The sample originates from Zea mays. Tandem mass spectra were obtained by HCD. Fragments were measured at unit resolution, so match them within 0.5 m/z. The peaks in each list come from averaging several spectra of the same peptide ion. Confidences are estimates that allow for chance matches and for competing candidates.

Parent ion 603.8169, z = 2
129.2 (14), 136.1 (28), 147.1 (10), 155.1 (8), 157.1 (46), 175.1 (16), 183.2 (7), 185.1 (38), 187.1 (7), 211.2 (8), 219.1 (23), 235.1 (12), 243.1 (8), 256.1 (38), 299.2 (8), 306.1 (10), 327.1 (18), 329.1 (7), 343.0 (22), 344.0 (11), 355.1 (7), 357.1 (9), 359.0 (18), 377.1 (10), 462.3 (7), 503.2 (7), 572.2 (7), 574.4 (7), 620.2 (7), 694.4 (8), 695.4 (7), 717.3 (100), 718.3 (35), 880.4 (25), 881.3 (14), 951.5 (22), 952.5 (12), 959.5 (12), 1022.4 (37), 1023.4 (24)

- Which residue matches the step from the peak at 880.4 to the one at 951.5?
  The residue mass of alanine (A) is 71.0, which matches the gap of 71.1.

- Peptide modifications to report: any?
  No, nothing to report.

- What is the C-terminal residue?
  R, arginine.

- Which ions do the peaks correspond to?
  175.1 y1 +R, 620.2 y5, 717.3 y6 +P, 359.0 y6 2+, 880.4 y7 +Y, 951.5 y8 +A, 1022.4 y9 +A, 185.1 b2 +AI, 256.1 b3 +A, 327.1 b4 +A, 157.1 a2, 299.2 a4, 136.1 Y immonium, 718.3 y6 isotope, 881.3 y7 isotope, 952.5 y8 isotope, 1023.4 y9 isotope

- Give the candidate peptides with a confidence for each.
  AIAAYPSATWR
Match confidence: 99%

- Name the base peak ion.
  The ion observed at m/z 717.3 is y6. It represents the last 6 residues (PSATWR), charge 1+.

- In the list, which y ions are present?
  y1, y5, y6, y7, y8 and y9.

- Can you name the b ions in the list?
  b2, b3 and b4.